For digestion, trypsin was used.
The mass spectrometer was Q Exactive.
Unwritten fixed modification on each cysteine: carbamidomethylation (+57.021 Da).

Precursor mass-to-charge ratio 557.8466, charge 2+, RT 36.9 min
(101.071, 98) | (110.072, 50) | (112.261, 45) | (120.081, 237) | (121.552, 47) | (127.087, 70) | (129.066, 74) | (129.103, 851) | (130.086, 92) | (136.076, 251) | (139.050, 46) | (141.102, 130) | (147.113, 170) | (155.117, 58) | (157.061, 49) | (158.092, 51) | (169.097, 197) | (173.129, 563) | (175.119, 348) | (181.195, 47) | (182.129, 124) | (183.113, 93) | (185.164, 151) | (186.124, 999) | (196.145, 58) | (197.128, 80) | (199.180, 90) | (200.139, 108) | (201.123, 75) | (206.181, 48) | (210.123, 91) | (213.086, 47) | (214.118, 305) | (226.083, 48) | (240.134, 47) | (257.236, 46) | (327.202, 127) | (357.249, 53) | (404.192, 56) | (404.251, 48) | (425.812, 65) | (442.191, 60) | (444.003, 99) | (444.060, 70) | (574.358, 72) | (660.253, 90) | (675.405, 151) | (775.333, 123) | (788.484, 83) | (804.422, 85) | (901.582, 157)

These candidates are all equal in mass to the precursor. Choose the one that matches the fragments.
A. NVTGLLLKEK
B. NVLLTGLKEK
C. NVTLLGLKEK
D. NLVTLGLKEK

NVLLTGLKEK, listed as B.

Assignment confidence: almost certain
Annotated peaks: 186.124: a2 | 129.103: y1-H2O | 214.118: b2 | 147.113: y1 | 901.582: y8 | 675.405: y6 | 327.202: b3 | 130.086: y1-NH3 | 788.484: y7 | 574.358: y5 | 404.251: y3